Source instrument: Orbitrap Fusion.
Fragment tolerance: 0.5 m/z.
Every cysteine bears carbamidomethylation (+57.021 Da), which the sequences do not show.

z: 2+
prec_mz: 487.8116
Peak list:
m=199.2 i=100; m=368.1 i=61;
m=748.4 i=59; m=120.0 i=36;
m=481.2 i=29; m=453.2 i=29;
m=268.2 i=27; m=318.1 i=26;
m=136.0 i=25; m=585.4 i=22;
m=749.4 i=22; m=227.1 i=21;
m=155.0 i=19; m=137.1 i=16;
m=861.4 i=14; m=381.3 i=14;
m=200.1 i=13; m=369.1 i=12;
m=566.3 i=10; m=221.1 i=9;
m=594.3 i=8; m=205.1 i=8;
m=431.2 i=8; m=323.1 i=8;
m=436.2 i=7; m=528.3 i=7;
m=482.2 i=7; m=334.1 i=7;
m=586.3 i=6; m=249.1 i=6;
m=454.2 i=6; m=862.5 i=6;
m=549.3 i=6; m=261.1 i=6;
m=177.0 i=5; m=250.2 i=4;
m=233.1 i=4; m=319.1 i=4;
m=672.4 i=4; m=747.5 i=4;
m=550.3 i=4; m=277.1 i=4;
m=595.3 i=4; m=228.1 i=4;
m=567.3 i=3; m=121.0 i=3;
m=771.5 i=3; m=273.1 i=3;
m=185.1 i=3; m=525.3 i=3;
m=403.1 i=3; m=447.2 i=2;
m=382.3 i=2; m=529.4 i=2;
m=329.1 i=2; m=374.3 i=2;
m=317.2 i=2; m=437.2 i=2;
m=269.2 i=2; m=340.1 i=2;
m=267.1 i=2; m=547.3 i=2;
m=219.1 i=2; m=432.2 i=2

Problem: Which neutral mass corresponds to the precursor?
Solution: Applying (m/z − 1.00728) × 2 yields 973.609 Da.

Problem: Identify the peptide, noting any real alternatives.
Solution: LLYGFLIK(+8) - 99%

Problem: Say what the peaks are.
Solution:
120.0	F immonium
136.0	Y immonium
155.0	y1
199.2	a2
227.1	b2
268.2	y2
381.3	y3
382.3	y3 iso1
431.2	y7^2
447.2	b4
528.3	y4
529.4	y4 iso1
566.3	a5
585.4	y5
586.3	y5 iso1
594.3	b5
595.3	b5 iso1
748.4	y6
749.4	y6 iso1
861.4	y7
862.5	y7 iso1

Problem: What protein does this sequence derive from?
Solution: Nicastrin (NCSTN, Q92542), residues 521 to 528.

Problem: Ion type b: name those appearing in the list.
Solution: b2, b4 and b5.